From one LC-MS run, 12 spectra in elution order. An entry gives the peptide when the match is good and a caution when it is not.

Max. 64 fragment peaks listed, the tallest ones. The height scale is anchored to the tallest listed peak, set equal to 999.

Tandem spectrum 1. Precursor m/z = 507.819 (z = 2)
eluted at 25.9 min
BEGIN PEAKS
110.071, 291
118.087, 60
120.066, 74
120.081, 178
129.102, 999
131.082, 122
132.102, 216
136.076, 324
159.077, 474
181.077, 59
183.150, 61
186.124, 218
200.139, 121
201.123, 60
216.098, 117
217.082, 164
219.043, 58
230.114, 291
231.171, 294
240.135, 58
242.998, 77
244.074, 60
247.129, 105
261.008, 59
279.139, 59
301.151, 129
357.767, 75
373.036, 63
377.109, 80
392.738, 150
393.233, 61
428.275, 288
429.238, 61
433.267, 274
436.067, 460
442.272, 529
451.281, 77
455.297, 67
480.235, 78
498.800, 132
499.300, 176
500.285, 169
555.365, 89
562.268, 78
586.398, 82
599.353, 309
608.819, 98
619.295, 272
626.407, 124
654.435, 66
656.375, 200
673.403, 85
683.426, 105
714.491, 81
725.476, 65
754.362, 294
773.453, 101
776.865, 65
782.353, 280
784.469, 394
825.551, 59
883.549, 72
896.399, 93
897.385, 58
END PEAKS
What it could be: {"TGAAKAVGKVI": "50%", "TGAAKAVGKVL": "50%"}
The sequence fits with Ile and with Leu.
Observed mass: 1013.623 Da
Explained peaks for the leading candidate:
  442.272 b10(2+)
  159.077 b2
  784.469 b9
  599.353 b7
  231.171 y2
  230.114 b3
  433.267 b10-H2O(2+)
  132.102 y1
  656.375 b8
  500.285 b6
  392.738 b9(2+)
  301.151 b4
  131.082 a2
  586.398 y6
  714.491 y7

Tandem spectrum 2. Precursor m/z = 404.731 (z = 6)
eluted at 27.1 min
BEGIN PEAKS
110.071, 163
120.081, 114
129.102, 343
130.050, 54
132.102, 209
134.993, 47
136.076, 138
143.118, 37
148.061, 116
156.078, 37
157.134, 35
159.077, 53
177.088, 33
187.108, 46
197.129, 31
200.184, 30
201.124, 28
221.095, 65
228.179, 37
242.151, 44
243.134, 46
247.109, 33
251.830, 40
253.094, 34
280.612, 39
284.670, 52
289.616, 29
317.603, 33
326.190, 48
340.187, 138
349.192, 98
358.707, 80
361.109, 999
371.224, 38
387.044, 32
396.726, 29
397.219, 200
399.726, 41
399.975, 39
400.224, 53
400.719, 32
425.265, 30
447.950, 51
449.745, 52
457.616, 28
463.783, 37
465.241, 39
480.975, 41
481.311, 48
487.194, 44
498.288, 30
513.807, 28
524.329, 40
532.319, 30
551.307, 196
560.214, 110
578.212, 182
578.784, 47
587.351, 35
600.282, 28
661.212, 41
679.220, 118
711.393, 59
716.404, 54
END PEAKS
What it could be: {"TRRIVDGKVVSETNDTKVLRH": "90%"}
Calculated monoisotopic mass: 2422.3405 Da
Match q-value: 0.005
Observed mass: 2422.342 Da
Explained peaks:
  110.071 H immonium
  251.830 y6(3+)
  524.329 y4
  371.224 b6(2+)
  156.078 y1
  463.783 b8(2+)
  425.265 y3

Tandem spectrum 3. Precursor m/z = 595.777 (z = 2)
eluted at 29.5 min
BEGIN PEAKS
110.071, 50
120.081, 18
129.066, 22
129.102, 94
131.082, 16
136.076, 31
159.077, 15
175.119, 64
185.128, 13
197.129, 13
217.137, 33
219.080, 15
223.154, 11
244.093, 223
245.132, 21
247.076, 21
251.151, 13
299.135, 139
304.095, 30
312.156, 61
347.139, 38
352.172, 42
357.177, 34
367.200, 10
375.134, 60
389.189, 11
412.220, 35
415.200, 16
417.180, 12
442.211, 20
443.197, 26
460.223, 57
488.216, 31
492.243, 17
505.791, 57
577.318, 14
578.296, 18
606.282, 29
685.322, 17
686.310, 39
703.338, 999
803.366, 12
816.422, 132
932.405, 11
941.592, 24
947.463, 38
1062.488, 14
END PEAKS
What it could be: {"AGDMLPNSTER": "99%"}
Calculated monoisotopic mass: 1189.5397 Da
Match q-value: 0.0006
Observed mass: 1189.539 Da
Explained peaks:
  703.338 y6
  244.093 b3
  299.135 internal PNS
  816.422 y7
  175.119 y1
  375.134 b4
  460.223 a5
  352.172 y6(2+)
  686.310 y6-NH3
  347.139 a4
  947.463 y8
  412.220 internal LPNS
  217.137 internal ML-CO
  488.216 b5
  304.095 internal GDM
  606.282 y5
  129.066 b2
  245.132 internal ML
  247.076 internal DM
  492.243 y4
  685.322 y6-H2O
  219.080 internal DM-CO
  1062.488 y9
  417.180 internal GDML

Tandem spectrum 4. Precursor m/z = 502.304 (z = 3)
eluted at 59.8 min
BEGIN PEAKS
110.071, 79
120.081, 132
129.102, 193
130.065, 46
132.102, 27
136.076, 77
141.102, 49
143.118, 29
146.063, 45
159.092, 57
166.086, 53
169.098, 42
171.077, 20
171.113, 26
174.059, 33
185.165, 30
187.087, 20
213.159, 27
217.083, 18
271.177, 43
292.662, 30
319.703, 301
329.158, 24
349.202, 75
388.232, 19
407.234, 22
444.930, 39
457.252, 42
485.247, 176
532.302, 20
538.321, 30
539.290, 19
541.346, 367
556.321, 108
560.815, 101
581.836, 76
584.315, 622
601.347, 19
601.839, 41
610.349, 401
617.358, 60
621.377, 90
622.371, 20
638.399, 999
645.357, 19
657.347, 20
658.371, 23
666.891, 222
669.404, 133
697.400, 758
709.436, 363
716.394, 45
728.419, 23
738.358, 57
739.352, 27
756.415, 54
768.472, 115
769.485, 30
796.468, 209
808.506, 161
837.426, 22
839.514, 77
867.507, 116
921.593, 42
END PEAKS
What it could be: {"RGDGVVLVAPPLRVG": "99%"}
Calculated monoisotopic mass: 1503.8885 Da
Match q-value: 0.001
Observed mass: 1503.890 Da
Explained peaks:
  638.399 y6
  697.400 b7
  584.315 b6
  541.346 y5
  709.436 y7
  319.703 y6(2+)
  796.468 b8
  485.247 b5
  808.506 y8
  669.404 a7
  867.507 b9
  768.472 a8
  556.321 a6
  621.377 y6-NH3
  839.514 a9
  349.202 b7(2+)
  141.102 internal AP-CO
  271.177 y5(2+)
  169.098 internal AP
  921.593 y9
  457.252 a5
  292.662 b6(2+)
  185.165 internal VL-CO
  143.118 internal VA-CO
  213.159 internal VL
  171.113 internal VA
  329.158 b3

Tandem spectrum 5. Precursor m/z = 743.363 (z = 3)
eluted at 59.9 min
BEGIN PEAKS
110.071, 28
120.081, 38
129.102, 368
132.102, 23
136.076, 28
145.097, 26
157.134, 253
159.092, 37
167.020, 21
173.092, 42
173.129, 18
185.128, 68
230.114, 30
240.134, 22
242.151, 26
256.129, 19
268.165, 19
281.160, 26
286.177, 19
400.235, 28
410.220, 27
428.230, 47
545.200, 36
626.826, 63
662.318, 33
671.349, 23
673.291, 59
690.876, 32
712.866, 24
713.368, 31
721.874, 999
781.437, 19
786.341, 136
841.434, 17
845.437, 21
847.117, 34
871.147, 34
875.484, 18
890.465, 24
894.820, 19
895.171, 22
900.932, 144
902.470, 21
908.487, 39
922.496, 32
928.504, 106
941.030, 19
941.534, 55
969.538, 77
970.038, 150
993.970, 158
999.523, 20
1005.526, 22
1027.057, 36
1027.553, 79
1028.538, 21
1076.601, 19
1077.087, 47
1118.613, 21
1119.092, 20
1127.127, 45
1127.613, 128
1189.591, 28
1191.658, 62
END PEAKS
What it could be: {"[+42.0106]-AKWGEGDPRWIVEERADAT": "90%"}
Calculated monoisotopic mass: 2227.0658 Da
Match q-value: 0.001
Observed mass: 2227.067 Da
Explained peaks:
  721.874 y12(2+)
  993.970 y17(2+)
  900.932 y16(2+)
  786.341 b7
  428.230 b3
  173.092 y2-H2O
  159.092 W immonium
  662.318 y6
  713.368 y12-NH3(2+)
  1189.591 y10
  400.235 a3
  410.220 b3-H2O
  242.151 b2
  712.866 y12-H2O(2+)
  781.437 internal PRWIVE

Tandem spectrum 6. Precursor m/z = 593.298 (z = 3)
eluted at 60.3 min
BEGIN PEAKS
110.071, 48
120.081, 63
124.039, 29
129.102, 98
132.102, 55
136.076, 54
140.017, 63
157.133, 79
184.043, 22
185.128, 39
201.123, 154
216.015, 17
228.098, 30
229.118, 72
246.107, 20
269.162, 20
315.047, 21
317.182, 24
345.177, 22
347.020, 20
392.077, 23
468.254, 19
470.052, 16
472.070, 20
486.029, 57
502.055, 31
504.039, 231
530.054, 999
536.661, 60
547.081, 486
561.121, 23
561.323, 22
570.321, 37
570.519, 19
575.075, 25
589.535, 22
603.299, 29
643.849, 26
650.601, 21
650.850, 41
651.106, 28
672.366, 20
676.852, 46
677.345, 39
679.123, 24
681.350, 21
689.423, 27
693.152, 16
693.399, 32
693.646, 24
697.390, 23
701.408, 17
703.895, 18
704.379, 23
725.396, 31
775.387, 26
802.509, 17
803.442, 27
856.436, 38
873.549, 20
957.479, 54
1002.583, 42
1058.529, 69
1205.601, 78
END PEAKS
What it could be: {"VESTGVFTTMEKAGAHL": "99%"}
Calculated monoisotopic mass: 1776.8716 Da
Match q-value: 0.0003
Observed mass: 1776.872 Da
Explained peaks:
  201.123 a2
  1205.601 y11
  229.118 b2
  1058.529 y10
  120.081 F immonium
  132.102 y1
  957.479 y9
  110.071 H immonium
  856.436 y8
  725.396 y7
  603.299 y11(2+)
  775.387 y15(2+)
  681.350 y13(2+)
  269.162 y2
  468.254 y5

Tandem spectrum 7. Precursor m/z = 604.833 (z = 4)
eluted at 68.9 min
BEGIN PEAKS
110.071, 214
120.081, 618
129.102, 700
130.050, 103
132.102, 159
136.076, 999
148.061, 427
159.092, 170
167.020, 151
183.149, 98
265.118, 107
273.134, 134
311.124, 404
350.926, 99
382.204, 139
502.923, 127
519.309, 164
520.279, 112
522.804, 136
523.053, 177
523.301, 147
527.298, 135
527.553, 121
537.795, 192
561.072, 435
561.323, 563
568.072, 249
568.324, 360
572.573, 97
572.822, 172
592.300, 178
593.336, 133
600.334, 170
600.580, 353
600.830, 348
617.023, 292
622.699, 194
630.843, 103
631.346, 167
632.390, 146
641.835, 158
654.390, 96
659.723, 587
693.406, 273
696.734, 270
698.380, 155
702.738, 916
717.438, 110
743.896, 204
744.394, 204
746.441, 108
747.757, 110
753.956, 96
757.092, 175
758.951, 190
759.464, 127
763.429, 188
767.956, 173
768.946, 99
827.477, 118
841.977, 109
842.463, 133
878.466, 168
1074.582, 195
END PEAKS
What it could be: {"SRRHPEYAVSVLLRLAKEYE": "90%"}
Calculated monoisotopic mass: 2415.3023 Da
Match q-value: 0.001
Observed mass: 2415.303 Da
Explained peaks:
  136.076 Y immonium
  702.738 b18(3+)
  659.723 b17(3+)
  148.061 y1
  311.124 y2
  600.580 p-NH3(4+)
  600.830 p-NH3(4+) M+1
  617.023 b16(3+)
  110.071 H immonium
  592.300 b10(2+)
  757.092 b19(3+)
  600.334 p-H2O(4+)
  641.835 b11(2+)
  698.380 b12(2+)
  382.204 b6(2+)
  520.279 b4-NH3
  130.050 y1-H2O

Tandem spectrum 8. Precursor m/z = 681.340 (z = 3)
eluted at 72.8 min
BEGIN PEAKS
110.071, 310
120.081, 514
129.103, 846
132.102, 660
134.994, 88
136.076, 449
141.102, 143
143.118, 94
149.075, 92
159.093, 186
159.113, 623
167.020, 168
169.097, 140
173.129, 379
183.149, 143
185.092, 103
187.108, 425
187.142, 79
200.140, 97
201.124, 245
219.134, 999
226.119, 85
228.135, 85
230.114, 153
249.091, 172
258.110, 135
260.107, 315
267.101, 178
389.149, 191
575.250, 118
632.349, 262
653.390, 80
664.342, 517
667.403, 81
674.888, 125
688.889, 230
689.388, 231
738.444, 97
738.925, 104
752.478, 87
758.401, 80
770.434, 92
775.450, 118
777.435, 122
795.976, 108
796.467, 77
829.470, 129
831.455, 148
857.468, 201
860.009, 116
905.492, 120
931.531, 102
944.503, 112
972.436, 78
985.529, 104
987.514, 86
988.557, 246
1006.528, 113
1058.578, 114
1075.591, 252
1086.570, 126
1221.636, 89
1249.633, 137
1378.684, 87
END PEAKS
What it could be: {"SVMQEYTQSGGVRPFGVSL": "90%"}
Calculated monoisotopic mass: 2040.9939 Da
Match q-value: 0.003
Observed mass: 2040.998 Da
Explained peaks:
  219.134 y2
  132.102 y1
  159.113 a2
  120.081 F immonium
  136.076 Y immonium
  187.108 b2
  1075.591 y11
  988.557 y10
  201.124 y2-H2O
  389.149 internal MQE
  169.097 b2-H2O
  575.250 b5
  775.450 y7
  931.531 y9

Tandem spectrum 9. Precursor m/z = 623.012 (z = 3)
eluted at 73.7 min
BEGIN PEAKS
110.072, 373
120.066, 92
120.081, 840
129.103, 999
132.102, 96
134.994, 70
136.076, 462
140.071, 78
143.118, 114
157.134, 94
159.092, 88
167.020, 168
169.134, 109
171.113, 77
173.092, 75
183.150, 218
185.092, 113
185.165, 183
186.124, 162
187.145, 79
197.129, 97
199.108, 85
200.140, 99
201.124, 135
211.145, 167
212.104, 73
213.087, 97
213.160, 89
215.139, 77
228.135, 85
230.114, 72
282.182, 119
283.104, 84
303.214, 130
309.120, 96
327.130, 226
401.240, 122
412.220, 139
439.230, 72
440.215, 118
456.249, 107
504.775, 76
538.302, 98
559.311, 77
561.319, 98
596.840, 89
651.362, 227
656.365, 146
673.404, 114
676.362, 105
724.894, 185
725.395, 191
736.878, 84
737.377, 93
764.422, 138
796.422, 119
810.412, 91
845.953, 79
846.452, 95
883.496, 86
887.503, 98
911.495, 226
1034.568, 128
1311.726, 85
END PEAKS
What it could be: {"QTNLVPYPRIHFPLAT": "90%"}
Calculated monoisotopic mass: 1866.0152 Da
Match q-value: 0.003
Observed mass: 1866.014 Da
Explained peaks:
  120.081 F immonium
  136.076 Y immonium
  110.072 H immonium
  651.362 b11-H2O(2+)
  327.130 b3-NH3
  725.395 b12-H2O(2+) M+1
  724.894 b12-H2O(2+)
  656.365 y11(2+)
  764.422 internal PYPRIH
  401.240 y4
  282.182 internal PLA
  440.215 b4-NH3
  538.302 b5-H2O
  213.087 b2-NH3
  120.066 y1
  1311.726 y11
  173.092 y2-H2O
  212.104 b2-H2O
  230.114 b2
  439.230 b4-H2O

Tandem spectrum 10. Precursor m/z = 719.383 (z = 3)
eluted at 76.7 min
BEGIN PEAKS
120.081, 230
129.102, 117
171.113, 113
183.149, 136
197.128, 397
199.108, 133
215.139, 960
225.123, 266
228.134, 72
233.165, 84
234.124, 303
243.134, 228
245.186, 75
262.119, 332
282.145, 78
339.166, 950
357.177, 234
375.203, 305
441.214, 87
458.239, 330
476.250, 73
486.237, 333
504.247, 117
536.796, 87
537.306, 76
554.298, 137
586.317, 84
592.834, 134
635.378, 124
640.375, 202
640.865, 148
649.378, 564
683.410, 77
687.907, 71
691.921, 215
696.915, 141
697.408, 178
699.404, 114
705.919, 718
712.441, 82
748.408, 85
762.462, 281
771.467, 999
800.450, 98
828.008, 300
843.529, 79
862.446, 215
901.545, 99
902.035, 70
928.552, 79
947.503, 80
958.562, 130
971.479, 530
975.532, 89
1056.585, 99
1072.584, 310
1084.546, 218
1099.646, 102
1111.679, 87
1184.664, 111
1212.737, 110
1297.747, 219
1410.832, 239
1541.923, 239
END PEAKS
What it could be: {"IRGVVDSEDLPLNISREML": "90%"}
Calculated monoisotopic mass: 2155.1307 Da
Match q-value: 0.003
Observed mass: 2155.127 Da
Explained peaks:
  971.479 b9
  486.237 b9(2+)
  1072.584 y9
  1084.546 b10
  862.446 y7
  640.375 b6
  975.532 y8
  536.796 y9(2+)
  748.408 y6
  947.503 b17(2+)

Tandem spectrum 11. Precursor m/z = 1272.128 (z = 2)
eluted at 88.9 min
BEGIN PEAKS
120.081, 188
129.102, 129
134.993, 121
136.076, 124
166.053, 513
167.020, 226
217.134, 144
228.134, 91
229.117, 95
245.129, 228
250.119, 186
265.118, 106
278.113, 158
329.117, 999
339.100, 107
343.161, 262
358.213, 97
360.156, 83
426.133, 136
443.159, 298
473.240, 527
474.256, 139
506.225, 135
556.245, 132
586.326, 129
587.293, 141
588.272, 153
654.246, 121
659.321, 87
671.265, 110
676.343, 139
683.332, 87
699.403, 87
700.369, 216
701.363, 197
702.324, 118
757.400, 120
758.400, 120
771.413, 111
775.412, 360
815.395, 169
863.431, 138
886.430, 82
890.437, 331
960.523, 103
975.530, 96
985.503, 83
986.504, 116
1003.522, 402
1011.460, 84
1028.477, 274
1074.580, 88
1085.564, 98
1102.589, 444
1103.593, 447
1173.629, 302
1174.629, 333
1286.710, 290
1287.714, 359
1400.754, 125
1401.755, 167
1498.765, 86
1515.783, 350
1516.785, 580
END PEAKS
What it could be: {"AAFNSGKVDIVAINDPFIDLNYM[+15.9949]": "99%"}
Calculated monoisotopic mass: 2542.2414 Da
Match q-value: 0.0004
Observed mass: 2542.241 Da
Explained peaks:
  329.117 y2
  1516.785 b15 M+1
  473.240 internal DPFI
  166.053 y1
  1103.593 b11 M+1
  1102.589 b11
  1003.522 b10
  775.412 b8
  1287.714 b13 M+1
  1515.783 b15
  1174.629 b12 M+1
  890.437 b9
  1173.629 b12
  443.159 y3
  1286.710 b13
  1028.477 y8
  343.161 internal IND
  245.129 internal PF
  700.369 internal PFIDLN
  120.081 F immonium
  250.119 internal NY-CO
  1401.755 b14 M+1
  278.113 internal NY
  217.134 internal PF-CO
  676.343 b7
  426.133 y3-NH3
  506.225 internal DLNY
  556.245 y4
  586.326 internal PFIDL
  1400.754 b14
  136.076 Y immonium
  654.246 y5-NH3
  757.400 b8-H2O
  758.400 b15(2+)
  986.504 b10-NH3
  671.265 y5
  265.118 y2-CH4SO
  1085.564 b11-NH3
  358.213 internal PFI
  975.530 a10
  229.117 internal DI
  228.134 internal IN
  659.321 b7-NH3
  1498.765 b15-NH3
  360.156 internal DPF
  985.503 b10-H2O

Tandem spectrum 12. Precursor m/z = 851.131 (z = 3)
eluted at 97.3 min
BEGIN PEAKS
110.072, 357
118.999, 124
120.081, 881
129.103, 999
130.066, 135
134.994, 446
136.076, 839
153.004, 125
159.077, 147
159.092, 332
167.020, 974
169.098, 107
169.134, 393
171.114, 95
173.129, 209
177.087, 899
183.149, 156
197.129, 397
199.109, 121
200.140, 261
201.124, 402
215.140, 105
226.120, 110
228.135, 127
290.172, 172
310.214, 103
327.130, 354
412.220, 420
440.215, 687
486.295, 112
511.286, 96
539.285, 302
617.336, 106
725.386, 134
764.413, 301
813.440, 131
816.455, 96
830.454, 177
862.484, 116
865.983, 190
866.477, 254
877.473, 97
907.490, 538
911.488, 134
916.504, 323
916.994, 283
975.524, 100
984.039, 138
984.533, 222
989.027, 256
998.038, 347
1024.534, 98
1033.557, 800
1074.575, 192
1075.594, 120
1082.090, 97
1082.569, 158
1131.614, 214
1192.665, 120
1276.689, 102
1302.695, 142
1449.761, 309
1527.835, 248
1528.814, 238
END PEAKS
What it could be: {"[-17.0265]-QTNLVPYPRIHFPLATYAPVISA": "99%"}
Calculated monoisotopic mass: 2550.3635 Da
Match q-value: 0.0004
Observed mass: 2550.371 Da
Explained peaks:
  177.087 y2
  120.081 F immonium
  136.076 Y immonium
  1033.557 b18(2+)
  440.215 b4
  907.490 b16-H2O(2+)
  412.220 a4
  201.124 internal IS
  197.129 internal VP
  169.134 internal VP-CO
  110.072 H immonium
  327.130 b3
  998.038 b17(2+)
  916.504 b16(2+)
  1449.761 b12
  539.285 b5
  200.140 internal NL-CO
  989.027 b17-H2O(2+)
  866.477 b15(2+) M+1
  1528.814 b13-H2O
  1131.614 b20(2+)
  173.129 internal IS-CO
  865.983 b15(2+)
  830.454 b14(2+)
  290.172 y3
  159.077 y2-H2O
  1302.695 b11
  725.386 b12(2+)
  228.135 internal NL
  486.295 y5
  169.098 internal AP
  617.336 internal PLATYA
  310.214 internal LVP
  1024.534 b18-H2O(2+)
  1082.090 b19(2+)
  511.286 a5

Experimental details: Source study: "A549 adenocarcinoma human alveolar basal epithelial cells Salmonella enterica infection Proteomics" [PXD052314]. The study covers Escherichia coli and Homo sapiens. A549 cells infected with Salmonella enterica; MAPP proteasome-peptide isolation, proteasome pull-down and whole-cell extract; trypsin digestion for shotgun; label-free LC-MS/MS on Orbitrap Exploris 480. No protease step here; the peptides were measured undigested. Acquisition details: instrument Orbitrap Exploris 480, fragmentation HCD.